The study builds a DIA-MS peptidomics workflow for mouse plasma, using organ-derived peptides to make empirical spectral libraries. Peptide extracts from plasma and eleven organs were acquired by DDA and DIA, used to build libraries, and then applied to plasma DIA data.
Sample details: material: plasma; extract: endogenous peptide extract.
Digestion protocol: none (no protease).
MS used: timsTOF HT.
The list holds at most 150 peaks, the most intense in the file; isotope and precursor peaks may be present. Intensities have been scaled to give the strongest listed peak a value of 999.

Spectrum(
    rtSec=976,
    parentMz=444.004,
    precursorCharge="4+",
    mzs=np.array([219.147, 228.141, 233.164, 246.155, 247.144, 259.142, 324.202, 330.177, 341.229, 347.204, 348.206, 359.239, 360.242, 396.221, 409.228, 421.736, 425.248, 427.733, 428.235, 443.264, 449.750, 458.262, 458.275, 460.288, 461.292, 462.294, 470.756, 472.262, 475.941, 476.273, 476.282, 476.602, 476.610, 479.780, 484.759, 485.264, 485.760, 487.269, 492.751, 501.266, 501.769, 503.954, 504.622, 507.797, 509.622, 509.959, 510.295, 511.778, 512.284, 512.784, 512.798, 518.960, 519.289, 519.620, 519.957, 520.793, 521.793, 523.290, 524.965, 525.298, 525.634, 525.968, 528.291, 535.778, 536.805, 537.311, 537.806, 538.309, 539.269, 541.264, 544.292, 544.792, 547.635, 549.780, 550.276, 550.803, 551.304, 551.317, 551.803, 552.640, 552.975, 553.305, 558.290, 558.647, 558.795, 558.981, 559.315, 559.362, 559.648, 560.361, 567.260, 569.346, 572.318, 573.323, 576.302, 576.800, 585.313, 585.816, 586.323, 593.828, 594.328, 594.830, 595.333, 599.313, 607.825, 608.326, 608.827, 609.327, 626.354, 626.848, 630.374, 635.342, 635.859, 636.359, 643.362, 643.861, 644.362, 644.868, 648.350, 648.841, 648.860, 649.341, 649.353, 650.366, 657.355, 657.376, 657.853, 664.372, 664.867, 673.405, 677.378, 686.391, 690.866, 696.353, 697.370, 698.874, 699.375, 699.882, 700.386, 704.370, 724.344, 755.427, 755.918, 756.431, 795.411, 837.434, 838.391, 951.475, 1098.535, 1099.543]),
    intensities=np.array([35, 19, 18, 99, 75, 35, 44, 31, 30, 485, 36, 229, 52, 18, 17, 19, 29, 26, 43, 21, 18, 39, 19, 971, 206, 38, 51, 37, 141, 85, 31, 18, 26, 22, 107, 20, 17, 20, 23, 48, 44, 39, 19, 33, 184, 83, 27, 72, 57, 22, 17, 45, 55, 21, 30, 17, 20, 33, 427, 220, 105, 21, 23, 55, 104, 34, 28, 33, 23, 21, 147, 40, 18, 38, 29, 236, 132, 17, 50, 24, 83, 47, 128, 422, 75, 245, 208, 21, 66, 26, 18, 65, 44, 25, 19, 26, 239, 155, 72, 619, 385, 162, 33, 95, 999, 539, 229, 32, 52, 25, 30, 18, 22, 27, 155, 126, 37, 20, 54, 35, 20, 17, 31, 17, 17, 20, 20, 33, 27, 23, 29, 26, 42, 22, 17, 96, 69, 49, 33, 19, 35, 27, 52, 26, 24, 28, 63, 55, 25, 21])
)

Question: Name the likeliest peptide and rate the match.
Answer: VFINRERANNVLART
P(correct): 99%

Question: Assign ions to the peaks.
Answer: b10++ at 607.825, y4 at 460.288, b10++ 13C at 608.326, y3 at 347.204, y14+++ at 558.647, y14+++ 13C at 558.981, b9++ at 550.803, b10++ 13C2 at 608.827, y14+++ 13C2 at 559.315, y4 13C at 461.292, y13+++ at 509.622, b9++ 13C at 551.304, y12-NH3++ at 698.874, b10-NH3++ at 599.313, y13+++ 13C at 509.959, b2 at 247.144, y12-NH3++ 13C at 699.375, y14+++ 13C3 at 559.648, b11-H2O++ at 648.350, b9++ 13C2 at 551.803, y12-NH3++ 13C2 at 699.882, y10++ at 572.318, b7++ at 458.262, y4 13C2 at 462.294, y3 13C at 348.206, a2 at 219.147, b11-NH3++ at 648.841, y2-NH3 at 259.142, y9++ at 507.797, y12-NH3++ 13C3 at 700.386, b10++ 13C3 at 609.327, y3-NH3 at 330.177, b5 at 630.374, int. LAR at 341.229, y13+++ 13C2 at 510.295, y6 at 673.405, y5 at 559.362, b11++ 13C at 657.853, b7-NH3++ at 449.750, y11++ at 650.366, b11++ at 657.355, b11-NH3++ 13C at 649.341

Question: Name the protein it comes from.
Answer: Coagulation factor X (F10, O88947), residues 24 to 38.

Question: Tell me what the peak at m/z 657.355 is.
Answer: The peak at m/z 657.355 comes from b11++, that is, the first 11 residues (VFINRERANNV), charge 2+.

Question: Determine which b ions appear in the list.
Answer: b2, b5, b7, b9, b10 and b11.

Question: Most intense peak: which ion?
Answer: Ion b10++ is the peak at m/z 607.825: the first 10 residues (VFINRERANN), charge 2+.